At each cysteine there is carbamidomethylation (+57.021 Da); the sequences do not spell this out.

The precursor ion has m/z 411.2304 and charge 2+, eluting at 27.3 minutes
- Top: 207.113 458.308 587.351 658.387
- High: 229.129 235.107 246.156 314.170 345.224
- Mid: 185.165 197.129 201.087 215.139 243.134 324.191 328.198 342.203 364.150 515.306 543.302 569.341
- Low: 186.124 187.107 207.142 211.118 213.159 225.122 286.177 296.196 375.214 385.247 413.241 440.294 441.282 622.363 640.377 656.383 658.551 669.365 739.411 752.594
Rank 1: YAELVAR
Chance of being right: 99%
Calculated monoisotopic mass: 820.4443 Da | Share of listed intensity explained: 94% | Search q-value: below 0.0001 | Species: Leishmania mexicana | Measured neutral mass: 820.446 Da | Order not fixed by the main ion series: A6-R7
Explained peaks:
185.165,internal LV-CO
201.087,internal AE
207.113,a2
213.159,internal LV
215.139,internal EL-CO
225.122,internal EL-H2O
229.129,y2-NH3
235.107,b2
243.134,internal EL
246.156,y2
314.170,internal AEL
324.191,internal ELV-H2O
328.198,y3-NH3
342.203,internal ELV
345.224,y3
364.150,b3
413.241,internal AELV
440.294,y4-H2O
441.282,y4-NH3
458.308,y4
569.341,y5-H2O
587.351,y5
640.377,y6-H2O
658.387,y6

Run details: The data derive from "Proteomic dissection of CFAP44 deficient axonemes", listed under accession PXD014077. The sample analysed here came from Leishmania mexicana MHOM/GT/2001/U1103. Recorded for this sample: strain: MHOM/GT/2001/U1103 Cas9 T7; material: flagellar skeletons (axonemes) of promastigotes; genotype: parental (Cas9 T7); extract: detergent- and salt-insoluble flagellar skeleton fraction. Digest: trypsin. The fragmentation method was HCD, and the measurements were made on Q Exactive.